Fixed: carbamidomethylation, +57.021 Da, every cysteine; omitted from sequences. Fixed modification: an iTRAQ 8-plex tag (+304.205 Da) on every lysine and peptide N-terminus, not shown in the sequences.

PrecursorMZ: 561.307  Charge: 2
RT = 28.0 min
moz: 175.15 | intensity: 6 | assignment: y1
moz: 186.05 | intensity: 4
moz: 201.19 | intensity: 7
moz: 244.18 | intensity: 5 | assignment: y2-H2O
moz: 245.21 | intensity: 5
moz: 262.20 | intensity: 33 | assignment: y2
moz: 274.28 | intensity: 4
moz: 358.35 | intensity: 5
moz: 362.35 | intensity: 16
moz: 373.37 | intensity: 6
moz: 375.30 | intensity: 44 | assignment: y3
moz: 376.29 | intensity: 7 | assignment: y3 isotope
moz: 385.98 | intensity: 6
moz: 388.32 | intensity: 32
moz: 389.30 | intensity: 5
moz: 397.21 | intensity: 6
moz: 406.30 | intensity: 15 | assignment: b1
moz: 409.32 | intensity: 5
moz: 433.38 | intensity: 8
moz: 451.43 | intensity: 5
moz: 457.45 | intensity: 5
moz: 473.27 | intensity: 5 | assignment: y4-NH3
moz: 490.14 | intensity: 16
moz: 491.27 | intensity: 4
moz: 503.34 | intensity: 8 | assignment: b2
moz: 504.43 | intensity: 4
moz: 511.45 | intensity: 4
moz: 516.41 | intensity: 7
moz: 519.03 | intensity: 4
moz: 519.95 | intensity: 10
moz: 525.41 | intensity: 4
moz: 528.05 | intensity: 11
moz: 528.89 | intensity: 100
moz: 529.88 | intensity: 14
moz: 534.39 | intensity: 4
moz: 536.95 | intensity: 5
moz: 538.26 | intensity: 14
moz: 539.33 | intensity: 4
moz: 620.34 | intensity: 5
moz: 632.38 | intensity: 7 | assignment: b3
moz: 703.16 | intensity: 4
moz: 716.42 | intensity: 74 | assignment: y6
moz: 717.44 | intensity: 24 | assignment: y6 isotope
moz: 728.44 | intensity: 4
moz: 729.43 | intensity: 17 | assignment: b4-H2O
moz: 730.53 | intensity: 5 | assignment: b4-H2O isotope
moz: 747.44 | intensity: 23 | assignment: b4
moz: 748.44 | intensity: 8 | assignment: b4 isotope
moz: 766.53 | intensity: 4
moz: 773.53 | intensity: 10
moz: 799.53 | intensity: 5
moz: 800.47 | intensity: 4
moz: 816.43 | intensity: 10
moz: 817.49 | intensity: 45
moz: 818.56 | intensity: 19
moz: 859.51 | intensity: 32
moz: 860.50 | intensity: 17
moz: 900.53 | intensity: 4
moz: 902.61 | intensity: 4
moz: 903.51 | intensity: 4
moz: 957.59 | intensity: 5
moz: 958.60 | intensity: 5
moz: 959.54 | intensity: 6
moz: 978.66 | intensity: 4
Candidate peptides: {"TPEDLSR": 0.99}
Chemical formula: C40[13C]7H80N13[15N]O17 | Monoisotopic mass: 1120.6031 Da | Matched intensity: 35% | Bond coverage: 6 of 6 | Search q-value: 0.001 | Order not shown by the fragments: none

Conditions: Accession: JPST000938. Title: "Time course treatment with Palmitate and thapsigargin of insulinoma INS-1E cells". Sample species: Rattus rattus. Recorded for this sample: material: INS-1E insulinoma cells; strain: INS-1E. The enzyme used for digestion was trypsin. Measured on LTQ Orbitrap Velos (CID). Fragment masses are of low resolution, good to about 0.5 m/z.